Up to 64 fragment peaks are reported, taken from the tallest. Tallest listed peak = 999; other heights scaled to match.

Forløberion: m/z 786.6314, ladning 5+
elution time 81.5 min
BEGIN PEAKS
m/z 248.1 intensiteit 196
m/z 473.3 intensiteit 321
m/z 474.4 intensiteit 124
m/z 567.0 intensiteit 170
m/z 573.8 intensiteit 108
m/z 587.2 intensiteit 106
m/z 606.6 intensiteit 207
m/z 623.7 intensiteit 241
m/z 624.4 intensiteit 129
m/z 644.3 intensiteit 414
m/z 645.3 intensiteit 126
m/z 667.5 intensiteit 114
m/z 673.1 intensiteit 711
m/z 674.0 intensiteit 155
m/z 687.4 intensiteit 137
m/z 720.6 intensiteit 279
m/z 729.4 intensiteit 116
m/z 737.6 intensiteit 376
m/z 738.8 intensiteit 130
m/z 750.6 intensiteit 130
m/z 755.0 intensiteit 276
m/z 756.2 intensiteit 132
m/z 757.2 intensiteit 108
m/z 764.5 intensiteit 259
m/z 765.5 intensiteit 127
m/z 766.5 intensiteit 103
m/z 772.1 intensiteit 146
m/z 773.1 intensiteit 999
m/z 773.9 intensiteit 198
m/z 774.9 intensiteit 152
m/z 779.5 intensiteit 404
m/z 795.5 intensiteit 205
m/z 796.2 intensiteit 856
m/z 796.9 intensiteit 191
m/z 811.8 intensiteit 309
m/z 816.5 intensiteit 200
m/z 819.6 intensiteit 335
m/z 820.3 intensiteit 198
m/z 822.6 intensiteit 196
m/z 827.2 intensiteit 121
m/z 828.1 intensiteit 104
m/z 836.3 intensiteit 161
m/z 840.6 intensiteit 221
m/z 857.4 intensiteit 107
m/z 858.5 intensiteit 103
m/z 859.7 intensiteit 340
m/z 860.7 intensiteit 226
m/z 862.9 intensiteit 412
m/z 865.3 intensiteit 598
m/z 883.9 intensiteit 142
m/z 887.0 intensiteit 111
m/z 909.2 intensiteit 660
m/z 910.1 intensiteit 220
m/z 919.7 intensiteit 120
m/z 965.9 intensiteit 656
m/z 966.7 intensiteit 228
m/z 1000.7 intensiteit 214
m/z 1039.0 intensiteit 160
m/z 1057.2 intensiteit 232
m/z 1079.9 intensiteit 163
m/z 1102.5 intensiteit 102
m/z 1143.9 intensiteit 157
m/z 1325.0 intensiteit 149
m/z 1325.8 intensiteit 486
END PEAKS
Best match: [+229.1629]-K[+229.1629]TFPTVNPSTGEVIC[+125.0477]QVAEGNK[+229.1629]EDVD[-18.0106]K[+229.1629] 0.75; else [+229.1629]-K[+229.1629]TFPTVNPSTGEVIC[+125.0477]QVAEGNK[+229.1629]ED[-18.0106]VDK[+229.1629] 0.15
Protein: Aldehyde dehydrogenase, mitochondrial (Aldh2, P47738) | Measured neutral mass: 3928.121 Da
Interpreted peaks under the best match:
- 473.3: y2
- 474.4: y2 M+1
- 567.0: b6^2+
- 667.5: y13^3+
- 687.4: y4
- 737.6: y9^2+
- 773.1: y10^2+
- 816.5: y5
- 822.6: y11^2+
- 859.7: b12^2+
- 862.9: y19^3+
- 909.2: b13^2+
- 965.9: b14^2+
- 1000.7: y13^2+
- 1057.2: y14^2+
- 1079.9: b15^2+
- 1143.9: b16^2+
- 1325.8: b8-H2O

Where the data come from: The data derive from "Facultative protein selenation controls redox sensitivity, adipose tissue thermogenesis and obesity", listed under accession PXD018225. The sample under study is from Mus musculus. The peptides result from digestion with trypsin. The peptide ions were fragmented by CID; the mass spectrometer was LTQ Orbitrap Velos. MS2 resolution: low (0.5 m/z tolerance).